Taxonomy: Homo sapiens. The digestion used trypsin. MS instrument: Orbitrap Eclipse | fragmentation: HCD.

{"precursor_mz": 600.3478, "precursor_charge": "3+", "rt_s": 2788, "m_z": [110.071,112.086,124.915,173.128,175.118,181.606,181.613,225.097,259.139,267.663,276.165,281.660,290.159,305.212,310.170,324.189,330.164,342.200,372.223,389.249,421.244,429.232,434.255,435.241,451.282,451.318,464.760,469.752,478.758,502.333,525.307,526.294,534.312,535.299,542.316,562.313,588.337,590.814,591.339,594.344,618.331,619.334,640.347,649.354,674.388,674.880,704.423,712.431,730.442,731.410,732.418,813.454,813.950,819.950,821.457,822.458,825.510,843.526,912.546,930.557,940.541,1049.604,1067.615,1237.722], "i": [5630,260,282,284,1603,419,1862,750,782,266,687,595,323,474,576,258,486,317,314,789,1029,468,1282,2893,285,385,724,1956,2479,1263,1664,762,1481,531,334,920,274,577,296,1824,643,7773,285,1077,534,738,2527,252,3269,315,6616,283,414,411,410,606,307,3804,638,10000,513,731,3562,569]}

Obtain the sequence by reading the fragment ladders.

Taking the precursor at m/z 600.3478 with its charge of 3+, we get a neutral mass of 1798.022 Da.

The y ladder begins at 19.018 (water plus a proton) and is read from the C-terminus:
y1 175.118: +156.100 = R
y2 276.165: +101.047 = T
y3 389.249: +113.084 = L/I
y4 502.333: +113.084 = L/I
y6 730.442: +228.109 = a gap that could be D + L/I, or E + V, or M + P
y7 843.526: +113.084 = L/I
y8 930.557: +87.031 = S
y9 1067.615: +137.058 = H
y11 1237.722: +170.107 = a gap that could be A + V, or G + L/I
Remaining mass between the last y ion and MH+: 561.31 = a gap that could be A + W, or C(+57.02) + P, or E + Q, after taking off the terminal +304.21

b series (read from the N-terminus; start 1.007, a proton):
b1 434.255: +433.248 = E with the terminal +304.21
b2 562.313: +128.058 = Q
b3 619.334: +57.021 = G
b4 732.418: +113.084 = L/I

These steps get as far as [TMTpro]-EQGLHSL[gap 228.109]LLTR, leaving the gaps open. Any L could be I.

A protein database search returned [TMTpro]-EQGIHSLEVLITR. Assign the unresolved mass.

Gap 228.109 -> EV (228.111)
Whole peptide: calculated 1798.027 Da, measured 1798.022.

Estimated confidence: near certain
Fragment matches: y1 (175.12), y2 (276.17), y3 (389.25), y4 (502.33), y6 (730.44), y7 (843.53), y8 (930.56), y9 (1067.62), y9²⁺ (534.31), y11 (1237.72), b1 (434.26), b2 (562.31), b3 (619.33), b4 (732.42), b5²⁺ (435.24), b6²⁺ (478.76), b7²⁺ (535.30), b9²⁺ (649.35), y2-NH3 (259.14), y3-NH3 (372.22), y6-H2O (712.43), y7-H2O (825.51), y8-H2O (912.55), y9-H2O (1049.60), y9-H2O²⁺ (525.31), y12-H2O²⁺ (674.39), y12-NH3²⁺ (674.88), b6-H2O²⁺ (469.75), b7-H2O²⁺ (526.29), b8-H2O²⁺ (590.81), b9-H2O²⁺ (640.35), a3 (591.34), a4 (704.42), p-H2O³⁺ (594.34), int HS (225.10), int LEV-H2O (324.19), int SLE (330.16), int LEV (342.20), int SLEV (429.23), immonium H (110.07), immonium R-NH3 (112.09), cleaved tag (305.21)